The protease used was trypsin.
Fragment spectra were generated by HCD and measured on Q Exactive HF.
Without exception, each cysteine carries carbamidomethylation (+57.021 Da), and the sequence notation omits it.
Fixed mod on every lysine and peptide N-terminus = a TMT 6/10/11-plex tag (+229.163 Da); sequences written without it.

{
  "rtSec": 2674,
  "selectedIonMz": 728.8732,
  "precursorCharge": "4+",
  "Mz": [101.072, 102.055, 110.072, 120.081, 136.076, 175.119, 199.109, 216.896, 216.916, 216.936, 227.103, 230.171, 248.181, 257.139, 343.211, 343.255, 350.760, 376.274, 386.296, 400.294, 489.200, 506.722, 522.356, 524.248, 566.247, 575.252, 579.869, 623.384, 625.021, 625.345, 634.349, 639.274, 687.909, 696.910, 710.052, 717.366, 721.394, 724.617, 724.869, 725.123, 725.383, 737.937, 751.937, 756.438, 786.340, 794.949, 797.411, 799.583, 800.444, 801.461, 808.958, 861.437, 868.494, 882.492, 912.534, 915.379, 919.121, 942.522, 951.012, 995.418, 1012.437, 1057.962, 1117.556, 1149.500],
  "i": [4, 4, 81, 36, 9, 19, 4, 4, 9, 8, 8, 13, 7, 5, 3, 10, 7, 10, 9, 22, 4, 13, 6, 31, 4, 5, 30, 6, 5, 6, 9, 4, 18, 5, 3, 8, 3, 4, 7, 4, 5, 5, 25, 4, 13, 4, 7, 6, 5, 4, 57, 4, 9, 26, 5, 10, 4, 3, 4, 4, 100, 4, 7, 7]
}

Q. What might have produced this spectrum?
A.
1. IKVPFDSEQNFHPEFDGYER [99%]

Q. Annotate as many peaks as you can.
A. y1 at 175.119, y4 at 524.248, y5 at 639.274, y6 at 786.340, y7 at 915.379, y8 at 1012.437, y8^2+ at 506.722, y9 at 1149.500, y9^2+ at 575.252, b1 at 343.255, b2^2+ at 350.760, b3 at 799.583, b3^2+ at 400.294, b5^2+ at 522.356, b6^2+ at 579.869, b7^2+ at 623.384, b8^2+ at 687.909, b9^2+ at 751.937, b10^2+ at 808.958, b11^2+ at 882.492, b12^3+ at 634.349, y8-NH3 at 995.418, y9-H2O^2+ at 566.247, b10-NH3^2+ at 800.444, prec-NH3^4+ at 724.617, PE-CO internal at 199.109, PE internal at 227.103, PEFD internal at 489.200, imm(Q) at 101.072, imm(E) at 102.055, imm(H) at 110.072, imm(F) at 120.081, imm(Y) at 136.076, cleaved tag at 230.171, prec-NH3^4+ M+1 at 724.869, prec-NH3^4+ M+2 at 725.123

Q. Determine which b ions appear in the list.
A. b1, b2, b3, b5, b6, b7, b8, b9, b10, b11 and b12.